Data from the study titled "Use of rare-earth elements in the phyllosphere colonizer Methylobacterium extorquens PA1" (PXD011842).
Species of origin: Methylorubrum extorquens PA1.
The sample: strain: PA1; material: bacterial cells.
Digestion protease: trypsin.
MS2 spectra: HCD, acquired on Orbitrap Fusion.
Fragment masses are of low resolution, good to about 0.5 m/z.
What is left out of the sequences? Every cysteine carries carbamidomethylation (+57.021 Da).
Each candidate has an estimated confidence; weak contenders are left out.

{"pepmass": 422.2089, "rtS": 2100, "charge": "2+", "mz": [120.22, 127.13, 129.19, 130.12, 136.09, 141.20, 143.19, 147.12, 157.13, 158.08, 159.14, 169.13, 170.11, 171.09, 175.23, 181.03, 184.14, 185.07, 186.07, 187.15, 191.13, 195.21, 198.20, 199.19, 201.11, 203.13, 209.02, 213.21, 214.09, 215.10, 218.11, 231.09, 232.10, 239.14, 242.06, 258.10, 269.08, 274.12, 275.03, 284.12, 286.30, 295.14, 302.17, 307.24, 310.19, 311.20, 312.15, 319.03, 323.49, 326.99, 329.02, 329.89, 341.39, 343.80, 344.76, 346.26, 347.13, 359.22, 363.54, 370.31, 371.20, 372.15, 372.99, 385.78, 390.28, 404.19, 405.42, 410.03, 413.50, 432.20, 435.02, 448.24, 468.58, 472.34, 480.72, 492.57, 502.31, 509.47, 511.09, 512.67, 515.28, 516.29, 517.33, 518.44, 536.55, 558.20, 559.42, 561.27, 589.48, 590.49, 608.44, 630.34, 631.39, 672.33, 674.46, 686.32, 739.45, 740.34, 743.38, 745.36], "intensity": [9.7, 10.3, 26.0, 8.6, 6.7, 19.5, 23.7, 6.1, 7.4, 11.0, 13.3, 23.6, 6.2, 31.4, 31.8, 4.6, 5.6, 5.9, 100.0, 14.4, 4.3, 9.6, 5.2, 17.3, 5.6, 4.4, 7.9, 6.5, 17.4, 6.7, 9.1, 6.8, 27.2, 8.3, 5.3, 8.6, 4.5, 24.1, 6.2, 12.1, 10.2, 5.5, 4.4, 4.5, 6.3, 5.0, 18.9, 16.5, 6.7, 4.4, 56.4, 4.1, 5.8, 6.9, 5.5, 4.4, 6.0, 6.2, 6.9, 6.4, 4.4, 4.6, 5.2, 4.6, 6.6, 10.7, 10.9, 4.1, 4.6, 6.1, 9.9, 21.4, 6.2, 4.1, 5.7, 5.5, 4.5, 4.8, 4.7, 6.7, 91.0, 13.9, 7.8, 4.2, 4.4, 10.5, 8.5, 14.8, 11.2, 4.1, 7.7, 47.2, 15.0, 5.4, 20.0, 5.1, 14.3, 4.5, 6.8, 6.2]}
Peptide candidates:
* NVDWPGR | very high
PTMs: none | Molecular formula: C37H54N12O11 | Calculated mass: 842.4035 Da | Mass error: -0.3 ppm | Explained intensity: 38% | Bond coverage: 4 of 6 | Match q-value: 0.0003 | Neutral mass: 842.403 Da | Residues whose order the peaks leave open: N1-V2, W4-P5
Ion assignments:
y1 175.23
y2 232.10
y4 515.28
y4++ 258.10
y5 630.34
b2 214.09
y1-NH3 158.08
a2 186.07
b3-NH3 or y3-NH3 312.15
b3 or y3 329.02
imm. W 159.14
y4 isotope 516.29
y5 isotope 631.39